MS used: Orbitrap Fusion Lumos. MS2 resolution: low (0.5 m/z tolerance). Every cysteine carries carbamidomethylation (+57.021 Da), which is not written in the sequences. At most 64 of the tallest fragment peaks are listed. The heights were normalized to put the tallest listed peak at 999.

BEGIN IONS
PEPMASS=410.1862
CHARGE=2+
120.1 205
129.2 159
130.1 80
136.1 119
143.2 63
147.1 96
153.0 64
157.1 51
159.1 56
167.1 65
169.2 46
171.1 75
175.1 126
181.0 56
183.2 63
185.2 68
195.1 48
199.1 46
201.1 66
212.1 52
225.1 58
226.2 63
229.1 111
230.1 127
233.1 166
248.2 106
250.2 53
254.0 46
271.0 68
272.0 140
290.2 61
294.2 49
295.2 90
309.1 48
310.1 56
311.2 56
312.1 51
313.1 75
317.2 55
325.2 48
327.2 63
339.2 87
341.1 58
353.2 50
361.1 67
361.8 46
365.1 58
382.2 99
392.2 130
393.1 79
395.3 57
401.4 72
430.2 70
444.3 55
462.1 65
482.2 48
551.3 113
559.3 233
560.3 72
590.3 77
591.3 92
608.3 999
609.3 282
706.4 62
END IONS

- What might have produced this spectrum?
  LGS[+79.9663]SFTK
Estimated probability: 0.95

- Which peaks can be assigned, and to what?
  147.1 y1 +K
248.2 y2 +T
395.3 y3 +F
482.2 y4 +S
706.4 y6 +GS[+79.9663]
171.1 b2 +LG
129.2 y1-H2O
230.1 y2-H2O
551.3 y5-H3PO4
608.3 y6-H3PO4
153.0 b2-H2O
327.2 b4-H3PO4
143.2 a2
310.1 a3
120.1 imm. F
609.3 y6-H3PO4+i

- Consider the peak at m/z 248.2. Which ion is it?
  It is y2 at m/z 248.2: the last 2 residues (TK), charge 1+.

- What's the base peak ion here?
  Ion y6-H3PO4 is the peak at m/z 608.3: the last 6 residues (GSSFTK), charge 1+ after loss of phosphoric acid.